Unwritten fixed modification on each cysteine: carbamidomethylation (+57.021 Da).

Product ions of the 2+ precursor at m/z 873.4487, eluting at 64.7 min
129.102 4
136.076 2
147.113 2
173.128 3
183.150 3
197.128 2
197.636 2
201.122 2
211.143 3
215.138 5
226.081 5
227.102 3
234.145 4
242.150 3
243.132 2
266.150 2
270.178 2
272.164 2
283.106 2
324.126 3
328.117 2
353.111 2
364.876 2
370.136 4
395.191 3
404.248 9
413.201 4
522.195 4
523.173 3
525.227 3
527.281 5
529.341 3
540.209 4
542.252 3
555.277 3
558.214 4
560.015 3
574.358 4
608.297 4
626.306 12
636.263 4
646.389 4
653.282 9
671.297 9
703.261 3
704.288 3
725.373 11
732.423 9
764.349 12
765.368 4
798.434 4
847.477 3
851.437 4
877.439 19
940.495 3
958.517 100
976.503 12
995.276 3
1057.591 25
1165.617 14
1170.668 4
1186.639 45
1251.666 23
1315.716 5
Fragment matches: 129.102 y1-H2O; 147.113 y1; 226.081 b2-H2O; 234.145 y2; 242.150 internal AGL; 283.106 b3-H2O; 370.136 b4-H2O; 404.248 y4; 413.201 internal VPES; 555.277 internal PESAGL; 558.214 b6-H2O; 574.358 y6; 671.297 b7-H2O; 732.423 y8; 958.517 y10; 1057.591 y11; 1170.668 y12
ID: ENGSSTLVPESAGLAVSK, 90%
Intensity explained: 42%
Bonds covered: 8 of 17
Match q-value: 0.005
Protein's organism: Saccharomyces cerevisiae
Neutral mass: 1744.883 Da
Stretches of unproven order: E1-T6, P9-E10, S11-A12, G13-L14, A15-V16

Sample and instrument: The analysed material came from Saccharomyces cerevisiae. The sample: strain: S288c (ATCC 204508); material: tryptic digest of whole cells with spiked-in protein digests; spike-in mixture: sample 1. Proteolytic enzyme: trypsin. Instrument: Q Exactive; fragmentation: HCD.